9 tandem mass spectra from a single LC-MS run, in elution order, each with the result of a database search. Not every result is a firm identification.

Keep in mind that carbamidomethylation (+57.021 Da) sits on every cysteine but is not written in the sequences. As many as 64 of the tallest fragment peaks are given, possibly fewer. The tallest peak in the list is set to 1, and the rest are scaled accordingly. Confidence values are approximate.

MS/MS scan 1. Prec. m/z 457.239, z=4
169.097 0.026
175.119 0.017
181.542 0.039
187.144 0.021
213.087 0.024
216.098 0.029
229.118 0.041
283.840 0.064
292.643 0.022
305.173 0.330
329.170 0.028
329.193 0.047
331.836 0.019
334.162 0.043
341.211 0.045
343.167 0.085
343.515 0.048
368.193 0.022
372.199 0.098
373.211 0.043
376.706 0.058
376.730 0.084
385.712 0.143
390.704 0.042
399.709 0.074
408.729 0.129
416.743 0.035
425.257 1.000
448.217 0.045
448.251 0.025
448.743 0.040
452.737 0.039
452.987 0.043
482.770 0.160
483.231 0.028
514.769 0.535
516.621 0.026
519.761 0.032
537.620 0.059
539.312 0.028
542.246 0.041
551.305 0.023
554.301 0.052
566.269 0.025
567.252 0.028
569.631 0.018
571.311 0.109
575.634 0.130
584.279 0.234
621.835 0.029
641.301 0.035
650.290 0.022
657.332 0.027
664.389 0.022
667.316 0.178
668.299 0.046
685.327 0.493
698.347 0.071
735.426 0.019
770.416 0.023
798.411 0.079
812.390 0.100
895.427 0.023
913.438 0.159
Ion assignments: 175.119 -> y1+ +R | 329.193 -> y3+ +PG | 373.211 -> y6++ +LM(+15.99)R | 408.729 -> y7++ +A | 305.173 -> y8+++ +P | 514.769 -> y9++ +D | 343.515 -> y9+++ | 571.311 -> y10++ +L | 621.835 -> y11++ +T | 537.620 -> y14+++ +RPD | 575.634 -> y15+++ +N | 216.098 -> b2+ +TN | 372.199 -> b3+ +R | 584.279 -> b5+ +PD | 292.643 -> b5++ | 685.327 -> b6+ +T | 343.167 -> b6++ | 798.411 -> b7+ +L | 399.709 -> b7++ | 913.438 -> b8+ +D | 341.211 -> y6-CH4SO++ | 376.730 -> y7-CH4SO++ | 448.743 -> y8-NH3++ | 482.770 -> y9-CH4SO++ | 539.312 -> y10-CH4SO++ | 566.269 -> b5-H2O+ | 567.252 -> b5-NH3+ | 667.316 -> b6-H2O+ | 668.299 -> b6-NH3+ | 334.162 -> b6-H2O++ | 390.704 -> b7-H2O++ | 895.427 -> b8-H2O+ | 448.217 -> b8-H2O++ | 657.332 -> a6+ | 770.416 -> a7+ | 452.737 -> precursor-H2O++++ | 452.987 -> precursor-NH3++++ | 169.097 -> internal PA | 213.087 -> internal PD | 229.118 -> internal LD | 483.231 -> internal NRPD | 542.246 -> internal PDTLD
Top candidate: TNRPDTLDPALM(+15.99)RPGR
Probability correct: 0.98
PTMs: oxidation on M12 | Molecular formula: C75H128N26O25S | Monoisotopic mass: 1824.9265 Da | Protein's organism: Homo sapiens | Observed mass: 1824.927 Da

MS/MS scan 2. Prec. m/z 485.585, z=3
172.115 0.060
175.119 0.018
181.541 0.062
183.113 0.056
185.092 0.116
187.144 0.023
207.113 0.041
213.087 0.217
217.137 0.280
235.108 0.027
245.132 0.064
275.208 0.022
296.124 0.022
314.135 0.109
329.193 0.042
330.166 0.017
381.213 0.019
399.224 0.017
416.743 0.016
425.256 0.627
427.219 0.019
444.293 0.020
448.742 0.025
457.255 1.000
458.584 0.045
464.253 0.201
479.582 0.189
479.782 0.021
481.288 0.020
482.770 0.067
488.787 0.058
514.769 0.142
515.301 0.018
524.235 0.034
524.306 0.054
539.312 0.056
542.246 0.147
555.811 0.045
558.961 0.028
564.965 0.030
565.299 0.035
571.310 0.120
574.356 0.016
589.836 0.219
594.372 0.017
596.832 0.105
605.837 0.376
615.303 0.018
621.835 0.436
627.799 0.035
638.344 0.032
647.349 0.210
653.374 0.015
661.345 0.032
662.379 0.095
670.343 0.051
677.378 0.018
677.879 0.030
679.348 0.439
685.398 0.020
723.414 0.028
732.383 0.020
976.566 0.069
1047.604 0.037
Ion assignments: 175.119 -> y1+ +R | 329.193 -> y3+ +PG | 457.255 -> y8++ | 514.769 -> y9++ +D | 571.310 -> y10++ +L | 621.835 -> y11++ +T | 679.348 -> y12++ +D | 213.087 -> b2+ +PD | 314.135 -> b3+ +T | 427.219 -> b4+ +L | 542.246 -> b5+ +D | 615.303 -> y5-NH3+ | 425.256 -> y8-CH4SO++ | 448.742 -> y8-NH3++ | 482.770 -> y9-CH4SO++ | 539.312 -> y10-CH4SO++ | 589.836 -> y11-CH4SO++ | 647.349 -> y12-CH4SO++ | 670.343 -> y12-H2O++ | 296.124 -> b3-H2O+ | 524.235 -> b5-H2O+ | 185.092 -> a2+ | 399.224 -> a4+ | 464.253 -> precursor-CH4SO+++ | 479.582 -> precursor-H2O+++ | 330.166 -> internal DTL
Top candidate: PDTLDPALM(+15.99)RPGR
Probability correct: 0.99
PTMs: oxidation on M9 | Molecular formula: C61H103N19O20S | Monoisotopic mass: 1453.7347 Da | Protein's organism: Homo sapiens | Observed mass: 1453.733 Da

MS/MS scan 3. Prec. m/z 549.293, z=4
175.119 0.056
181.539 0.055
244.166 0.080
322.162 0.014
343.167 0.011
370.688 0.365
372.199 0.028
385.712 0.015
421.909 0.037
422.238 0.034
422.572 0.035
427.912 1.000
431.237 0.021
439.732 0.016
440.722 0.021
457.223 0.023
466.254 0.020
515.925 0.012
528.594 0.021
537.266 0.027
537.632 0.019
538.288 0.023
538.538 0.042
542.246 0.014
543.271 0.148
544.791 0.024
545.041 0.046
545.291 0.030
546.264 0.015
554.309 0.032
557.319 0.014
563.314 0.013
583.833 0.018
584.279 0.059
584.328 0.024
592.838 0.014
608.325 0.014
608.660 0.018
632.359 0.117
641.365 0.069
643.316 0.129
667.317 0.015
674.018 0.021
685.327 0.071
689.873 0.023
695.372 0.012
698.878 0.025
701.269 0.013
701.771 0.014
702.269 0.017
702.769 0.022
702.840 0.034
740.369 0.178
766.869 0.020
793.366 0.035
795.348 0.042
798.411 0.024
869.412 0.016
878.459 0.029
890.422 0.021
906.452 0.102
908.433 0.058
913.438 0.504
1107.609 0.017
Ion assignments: 175.119 -> y1+ +R | 557.319 -> y9++ | 592.838 -> y10++ +A | 641.365 -> y11++ +P | 427.912 -> y11+++ | 698.878 -> y12++ +D | 466.254 -> y12+++ | 537.632 -> y14+++ +TL | 608.325 -> y16+++ +PD | 372.199 -> b3+ +TNR | 584.279 -> b5+ +PD | 685.327 -> b6+ +T | 343.167 -> b6++ | 798.411 -> b7+ +L | 913.438 -> b8+ +D | 457.223 -> b8++ | 674.018 -> b18+++ | 583.833 -> y10-H2O++ | 584.328 -> y10-NH3++ | 632.359 -> y11-H2O++ | 689.873 -> y12-H2O++ | 667.317 -> b6-H2O+ | 544.791 -> precursor-H2O++++ | 545.041 -> precursor-NH3++++ | 542.246 -> internal PDTLD | 545.291 -> precursor-NH3++++ isotope | 608.660 -> y16+++ isotope
Top candidate: TNRPDTLDPALMRPGRLDR
Probability correct: 0.90
PTMs: none | Molecular formula: C91H156N32O29S | Monoisotopic mass: 2193.1437 Da | Protein's organism: Homo sapiens | Observed mass: 2193.143 Da

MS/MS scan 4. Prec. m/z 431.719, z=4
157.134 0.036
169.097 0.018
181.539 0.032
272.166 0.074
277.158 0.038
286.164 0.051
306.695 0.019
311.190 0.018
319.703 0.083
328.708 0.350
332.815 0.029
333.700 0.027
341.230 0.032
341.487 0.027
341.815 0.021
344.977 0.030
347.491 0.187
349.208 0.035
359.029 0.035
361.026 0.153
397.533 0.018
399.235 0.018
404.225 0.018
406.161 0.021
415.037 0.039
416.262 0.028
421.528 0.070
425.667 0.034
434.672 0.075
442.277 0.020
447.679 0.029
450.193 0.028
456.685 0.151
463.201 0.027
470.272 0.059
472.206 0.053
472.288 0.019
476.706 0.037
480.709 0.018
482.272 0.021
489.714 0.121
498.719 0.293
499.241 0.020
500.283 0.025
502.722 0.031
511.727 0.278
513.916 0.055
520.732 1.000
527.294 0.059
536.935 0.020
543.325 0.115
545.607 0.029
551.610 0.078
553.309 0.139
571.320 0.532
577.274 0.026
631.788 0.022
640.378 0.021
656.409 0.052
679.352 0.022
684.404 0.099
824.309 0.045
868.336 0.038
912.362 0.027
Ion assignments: 349.208 -> y3+ +TTK | 472.206 -> y8++ | 520.732 -> y9++ +P | 577.274 -> y10++ +L | 513.916 -> y13+++ +RET | 551.610 -> y14+++ +L | 341.230 -> b3+ +ALR | 470.272 -> b4+ +E | 571.320 -> b5+ +T | 286.164 -> b5++ | 684.404 -> b6+ +L | 631.788 -> b11++ | 463.201 -> y8-H2O++ | 511.727 -> y9-H2O++ | 553.309 -> b5-H2O+ | 277.158 -> b5-H2O++ | 333.700 -> b6-H2O++ | 157.134 -> a2+ | 442.277 -> a4+ | 543.325 -> a5+ | 656.409 -> a6+ | 169.097 -> internal PA | 399.235 -> internal LRE | 500.283 -> internal LRET
Top candidate: ALRETLPAEQDLTTK plus a calcium ion in place of two protons (+37.947 Da), site not determined
Probability correct: 0.90
Protein's organism: Homo sapiens | Observed mass: 1722.847 Da

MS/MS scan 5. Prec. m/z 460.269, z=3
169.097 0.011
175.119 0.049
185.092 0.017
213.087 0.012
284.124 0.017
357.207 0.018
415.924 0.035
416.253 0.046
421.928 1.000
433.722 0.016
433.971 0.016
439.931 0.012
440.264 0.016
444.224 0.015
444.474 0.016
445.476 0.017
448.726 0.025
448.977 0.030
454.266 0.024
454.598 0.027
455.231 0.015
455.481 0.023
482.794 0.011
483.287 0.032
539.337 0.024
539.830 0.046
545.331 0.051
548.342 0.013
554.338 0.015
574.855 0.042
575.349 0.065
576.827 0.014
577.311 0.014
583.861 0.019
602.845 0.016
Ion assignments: 175.119 -> y1+ +R | 357.207 -> y6++ | 548.342 -> y9++ +LLR | 583.861 -> y10++ +A | 421.928 -> y11+++ +P | 213.087 -> b2+ +DP | 284.124 -> b3+ +A | 545.331 -> b10++ | 602.845 -> b11++ +D | 482.794 -> y8-H2O++ | 483.287 -> y8-NH3++ | 539.337 -> y9-H2O++ | 539.830 -> y9-NH3++ | 574.855 -> y10-H2O++ | 575.349 -> y10-NH3++ | 185.092 -> a2+ | 454.266 -> precursor-H2O+++ | 454.598 -> precursor-NH3+++
Top candidate: DPALLRPGRLDR
Probability correct: 0.40
Other possibilities: DPALIRPGRIDR 0.40
Observed mass: 1377.785 Da

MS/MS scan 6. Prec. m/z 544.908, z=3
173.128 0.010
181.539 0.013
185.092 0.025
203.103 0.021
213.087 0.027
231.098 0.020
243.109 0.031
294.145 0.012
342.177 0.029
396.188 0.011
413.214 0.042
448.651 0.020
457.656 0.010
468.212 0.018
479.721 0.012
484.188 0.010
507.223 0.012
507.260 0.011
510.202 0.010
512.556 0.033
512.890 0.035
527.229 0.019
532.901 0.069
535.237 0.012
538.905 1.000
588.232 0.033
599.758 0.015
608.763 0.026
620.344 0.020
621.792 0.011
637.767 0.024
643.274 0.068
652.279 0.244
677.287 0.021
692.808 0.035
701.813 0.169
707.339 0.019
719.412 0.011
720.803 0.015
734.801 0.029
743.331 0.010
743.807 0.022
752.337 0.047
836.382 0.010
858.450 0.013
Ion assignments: 507.260 -> y4+ | 620.344 -> y5+ +L | 719.412 -> y6+ +V | 608.763 -> y10++ | 652.279 -> y11++ +S | 701.813 -> y12++ +V | 468.212 -> y12+++ | 752.337 -> y13++ +T | 231.098 -> b2+ +ET | 599.758 -> y10-H2O++ | 643.274 -> y11-H2O++ | 692.808 -> y12-H2O++ | 743.331 -> y13-H2O++ | 213.087 -> b2-H2O+ | 203.103 -> a2+ | 538.905 -> precursor-H2O+++
Top candidate: ETVSEESNVLCLSK with a calcium ion in place of two protons (+37.947 Da); the site is not settled
Probability correct: 0.90
Protein's organism: Homo sapiens | Observed mass: 1631.702 Da

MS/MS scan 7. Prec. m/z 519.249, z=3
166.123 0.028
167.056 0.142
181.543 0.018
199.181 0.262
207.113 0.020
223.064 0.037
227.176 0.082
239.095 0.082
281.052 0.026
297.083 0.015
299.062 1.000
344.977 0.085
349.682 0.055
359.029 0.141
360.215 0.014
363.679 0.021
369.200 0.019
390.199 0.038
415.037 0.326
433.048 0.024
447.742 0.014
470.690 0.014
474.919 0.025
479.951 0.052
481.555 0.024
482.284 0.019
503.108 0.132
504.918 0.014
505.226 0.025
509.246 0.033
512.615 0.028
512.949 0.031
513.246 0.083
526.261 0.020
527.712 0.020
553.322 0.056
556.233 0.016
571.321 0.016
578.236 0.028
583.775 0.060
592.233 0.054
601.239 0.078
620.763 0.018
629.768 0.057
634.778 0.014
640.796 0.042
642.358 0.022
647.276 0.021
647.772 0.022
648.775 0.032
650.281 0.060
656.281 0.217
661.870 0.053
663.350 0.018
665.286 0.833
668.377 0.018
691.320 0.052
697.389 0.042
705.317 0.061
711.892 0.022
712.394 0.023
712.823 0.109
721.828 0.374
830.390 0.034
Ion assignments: 390.199 -> y3+ +NEK | 505.226 -> y4+ +D | 556.233 -> y10++ | 629.768 -> y11++ +F | 665.286 -> y12++ +A | 721.828 -> y13++ +I | 481.555 -> y13+++ | 227.176 -> b2+ +II | 620.763 -> y11-H2O++ | 656.281 -> y12-H2O++ | 712.823 -> y13-H2O++ | 199.181 -> a2+ | 513.246 -> precursor-H2O+++
Top candidate: IIAFVGSPVEDNEK, carrying a calcium ion in place of two protons (+37.947 Da) at an undetermined site
Probability correct: 0.35
Observed mass: 1554.725 Da

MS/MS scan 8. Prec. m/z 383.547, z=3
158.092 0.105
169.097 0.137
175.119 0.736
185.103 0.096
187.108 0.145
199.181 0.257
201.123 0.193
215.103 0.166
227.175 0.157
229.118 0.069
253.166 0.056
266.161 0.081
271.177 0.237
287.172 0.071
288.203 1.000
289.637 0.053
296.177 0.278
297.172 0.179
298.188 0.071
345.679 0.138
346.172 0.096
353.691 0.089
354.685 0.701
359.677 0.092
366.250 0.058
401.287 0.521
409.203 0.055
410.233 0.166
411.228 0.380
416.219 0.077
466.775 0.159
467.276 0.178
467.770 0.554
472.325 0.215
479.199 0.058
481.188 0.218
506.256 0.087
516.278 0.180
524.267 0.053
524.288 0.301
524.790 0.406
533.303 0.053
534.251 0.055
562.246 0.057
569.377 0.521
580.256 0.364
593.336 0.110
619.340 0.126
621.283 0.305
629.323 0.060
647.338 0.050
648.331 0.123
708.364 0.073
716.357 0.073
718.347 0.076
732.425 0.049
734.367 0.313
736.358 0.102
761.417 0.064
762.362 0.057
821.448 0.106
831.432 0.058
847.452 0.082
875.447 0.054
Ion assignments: 175.119 -> y1+ +R | 288.203 -> y2+ +L | 401.287 -> y3+ +L | 472.325 -> y4+ +A | 569.377 -> y5+ +P | 708.364 -> y6+ +D(+23.96) | 354.685 -> y6++ | 821.448 -> y7+ +L | 411.228 -> y7++ | 467.770 -> y8++ +I | 215.103 -> b2+ +VD | 580.256 -> b5+ +ILD(+23.96) | 158.092 -> y1-NH3+ | 271.177 -> y2-NH3+ | 345.679 -> y6-H2O++ | 346.172 -> y6-NH3++ | 516.278 -> y9-H2O++ | 562.246 -> b5-H2O+ | 187.108 -> a2+ | 169.097 -> internal PA | 199.181 -> internal IL-CO | 201.123 -> internal DI-CO | 227.175 -> internal IL | 229.118 -> internal DI | 481.188 -> internal DILD(+23.96)
Top candidate: VDILDPALLR + an aluminium ion in place of three protons (+23.958 Da) (site open)
Probability correct: 0.90
Protein's organism: Homo sapiens | Observed mass: 1147.619 Da

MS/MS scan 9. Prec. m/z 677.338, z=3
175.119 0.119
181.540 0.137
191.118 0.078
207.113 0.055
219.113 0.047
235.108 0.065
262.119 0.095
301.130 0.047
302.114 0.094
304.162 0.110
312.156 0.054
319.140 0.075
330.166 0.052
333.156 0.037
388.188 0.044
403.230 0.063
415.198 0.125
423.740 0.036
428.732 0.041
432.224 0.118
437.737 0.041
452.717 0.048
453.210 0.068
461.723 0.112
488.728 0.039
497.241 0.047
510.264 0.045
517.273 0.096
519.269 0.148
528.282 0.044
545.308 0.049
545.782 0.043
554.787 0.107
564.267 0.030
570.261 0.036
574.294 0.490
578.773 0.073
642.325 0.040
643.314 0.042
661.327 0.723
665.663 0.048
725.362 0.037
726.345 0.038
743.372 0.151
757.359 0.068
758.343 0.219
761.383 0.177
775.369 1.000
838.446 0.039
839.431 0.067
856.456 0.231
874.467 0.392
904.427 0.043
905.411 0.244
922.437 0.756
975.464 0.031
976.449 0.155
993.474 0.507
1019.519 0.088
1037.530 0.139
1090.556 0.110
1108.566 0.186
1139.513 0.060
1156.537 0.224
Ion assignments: 175.119 -> y1+ +R | 304.162 -> y2+ +E | 403.230 -> y3+ +V | 517.273 -> y4+ +N | 574.294 -> y5+ +G | 661.327 -> y6+ +S | 775.369 -> y7+ +N | 388.188 -> y7++ | 922.437 -> y8+ +F | 461.723 -> y8++ | 993.474 -> y9+ +A | 497.241 -> y9++ | 1156.537 -> y10+ +Y | 578.773 -> y10++ | 319.140 -> b2+ +QW(+3.99) | 432.224 -> b3+ +L | 545.308 -> b4+ +I | 761.383 -> b6+ +DT | 874.467 -> b7+ +L | 1037.530 -> b8+ +Y | 1108.566 -> b9+ +A | 757.359 -> y7-H2O+ | 758.343 -> y7-NH3+ | 904.427 -> y8-H2O+ | 905.411 -> y8-NH3+ | 452.717 -> y8-H2O++ | 453.210 -> y8-NH3++ | 975.464 -> y9-H2O+ | 976.449 -> y9-NH3+ | 488.728 -> y9-NH3++ | 1139.513 -> y10-NH3+ | 570.261 -> y10-NH3++ | 301.130 -> b2-H2O+ | 302.114 -> b2-NH3+ | 415.198 -> b3-NH3+ | 528.282 -> b4-NH3+ | 642.325 -> b5-H2O+ | 643.314 -> b5-NH3+ | 743.372 -> b6-H2O+ | 856.456 -> b7-H2O+ | 1019.519 -> b8-H2O+ | 1090.556 -> b9-H2O+ | 191.118 -> internal AF-CO | 207.113 -> internal YA-CO | 219.113 -> internal AF | 235.108 -> internal YA | 262.119 -> internal FN | 312.156 -> internal IDT-H2O | 330.166 -> internal IDT | 333.156 -> internal AFN
Top candidate: QW(+3.99)LIDTLYAFNSGNVER
Probability correct: 0.90
PTMs: oxidation to kynurenine on W2 | Molecular formula: C91H136N24O29 | Monoisotopic mass: 2028.9905 Da | Protein's organism: Homo sapiens | Observed mass: 2028.992 Da

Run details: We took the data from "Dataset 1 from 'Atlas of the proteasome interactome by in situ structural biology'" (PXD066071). The specimen is from Homo sapiens. In situ photo-crosslinking (SDA, UV) of HCT116 cells with a tagged proteasome subunit, followed by pull-down and crosslinking mass spectrometry to map proteasome interactions. These runs are size-exclusion fractions of enriched crosslinked peptides from the 26S proteasome, measured with a BoxCar method. Sample conditions: treatment: in situ SDA crosslinking with UV; fraction: SEC fraction 9. Peptides were produced with trypsin as the protease. Data acquired on Orbitrap Eclipse.